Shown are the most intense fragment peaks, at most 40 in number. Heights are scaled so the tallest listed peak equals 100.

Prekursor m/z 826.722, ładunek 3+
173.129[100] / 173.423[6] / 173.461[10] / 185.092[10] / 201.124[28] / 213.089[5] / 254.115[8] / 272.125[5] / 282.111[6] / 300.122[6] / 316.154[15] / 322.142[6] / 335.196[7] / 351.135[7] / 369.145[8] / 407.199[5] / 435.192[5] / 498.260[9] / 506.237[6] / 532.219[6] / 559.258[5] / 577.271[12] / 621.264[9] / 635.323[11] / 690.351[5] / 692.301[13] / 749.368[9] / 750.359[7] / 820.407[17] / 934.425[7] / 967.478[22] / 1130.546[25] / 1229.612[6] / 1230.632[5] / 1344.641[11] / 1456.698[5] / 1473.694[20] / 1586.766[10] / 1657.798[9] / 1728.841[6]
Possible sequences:
1. TVDPSSYAAIEDVYFANHYSTK - 99%
Formula: C112H160N26O38
Calculated mass: 2477.1387 Da
Matched intensity: 78%
Backbone bonds with an ion: 15 of 21
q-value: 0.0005
Source protein: Receptor family ligand-binding protein (HMPREF0397_0475, D5RB90)
Protein positions: 266-287
Organism: Fusobacterium nucleatum
Neutral mass: 2477.144 Da
Residues whose order the peaks leave open: T1-V2, P4-Y7, S20-K22
Labelled peaks:
- 173.129: a2+
- 185.092: internal PS
- 201.124: b2+
- 213.089: internal DP
- 254.115: internal PSS-H2O
- 272.125: internal PSS
- 282.111: internal DPS-H2O
- 300.122: internal DPS
- 316.154: b3+
- 322.142: internal SYA
- 335.196: y3+
- 435.192: internal PSSY
- 498.260: y4+
- 577.271: internal PSSYAA
- 635.323: y5+
- 749.368: y6+
- 820.407: y7+
- 967.478: y8+
- 1130.546: y9+
- 1229.612: y10+
- 1344.641: y11+
- 1473.694: y12+
- 1586.766: y13+
- 1657.798: y14+
- 1728.841: y15+

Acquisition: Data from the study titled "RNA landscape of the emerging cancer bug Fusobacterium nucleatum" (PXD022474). This one is from Fusobacterium nucleatum subsp. nucleatum ATCC 23726. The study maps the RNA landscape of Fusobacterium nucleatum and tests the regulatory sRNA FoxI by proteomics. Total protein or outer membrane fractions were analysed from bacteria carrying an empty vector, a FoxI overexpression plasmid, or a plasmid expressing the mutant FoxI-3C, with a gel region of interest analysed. Sample conditions: strain: ATCC 23726. Enzyme: trypsin. The instrument in this experiment was Orbitrap Fusion; ions were fragmented by HCD.